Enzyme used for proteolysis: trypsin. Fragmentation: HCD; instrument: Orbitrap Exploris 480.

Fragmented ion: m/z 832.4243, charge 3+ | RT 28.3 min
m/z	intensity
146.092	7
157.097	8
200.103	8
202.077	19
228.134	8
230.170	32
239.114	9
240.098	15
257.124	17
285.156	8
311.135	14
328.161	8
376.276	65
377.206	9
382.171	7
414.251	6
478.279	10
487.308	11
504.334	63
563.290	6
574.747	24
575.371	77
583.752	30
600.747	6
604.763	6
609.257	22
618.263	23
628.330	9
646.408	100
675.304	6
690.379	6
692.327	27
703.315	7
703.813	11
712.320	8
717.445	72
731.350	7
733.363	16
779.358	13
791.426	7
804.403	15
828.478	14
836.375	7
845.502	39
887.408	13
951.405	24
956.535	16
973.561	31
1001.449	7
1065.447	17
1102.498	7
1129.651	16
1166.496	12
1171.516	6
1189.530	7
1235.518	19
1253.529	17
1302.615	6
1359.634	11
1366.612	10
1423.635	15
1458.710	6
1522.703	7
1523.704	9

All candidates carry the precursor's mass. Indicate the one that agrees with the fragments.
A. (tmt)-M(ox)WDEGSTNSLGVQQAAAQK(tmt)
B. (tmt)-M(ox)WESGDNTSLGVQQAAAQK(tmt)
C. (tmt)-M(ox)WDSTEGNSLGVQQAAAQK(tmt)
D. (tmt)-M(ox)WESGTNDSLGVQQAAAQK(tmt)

Answer B: (tmt)-M(ox)WESGDNTSLGVQQAAAQK(tmt). The number of matched b and y ions is 16 for A, 20 for B, 15 for C and 18 for D.

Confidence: 99%
Labelled peaks:
y1: 376.276
y2: 504.334
y3: 575.371
y4: 646.408
y5: 717.445
y6: 845.502
y7: 973.561
y9: 1129.651
b1: 377.206
b2: 563.290
b3: 692.327
b4: 779.358
b5: 836.375
b6: 951.405
b7: 1065.447
b8: 1166.496
b9: 1253.529
b10: 1366.612
b11: 1423.635
b12: 1522.703
y2-NH3: 487.308
y6-NH3: 828.478
y7-NH3: 956.535
b3-CH4SO: 628.330
b6-CH4SO: 887.408
b7-CH4SO: 1001.449
b8-CH4SO: 1102.498
b9-CH4SO: 1189.530
b9-H2O: 1235.518
b10-CH4SO: 1302.615
b11-CH4SO: 1359.634
b12-CH4SO: 1458.710
GV internal: 157.097
QA internal: 200.103
VQ internal: 228.134
QQ internal: 257.124
GVQ internal: 285.156
QQA internal: 328.161
cleaved tag: 230.170
b12 isotope: 1523.704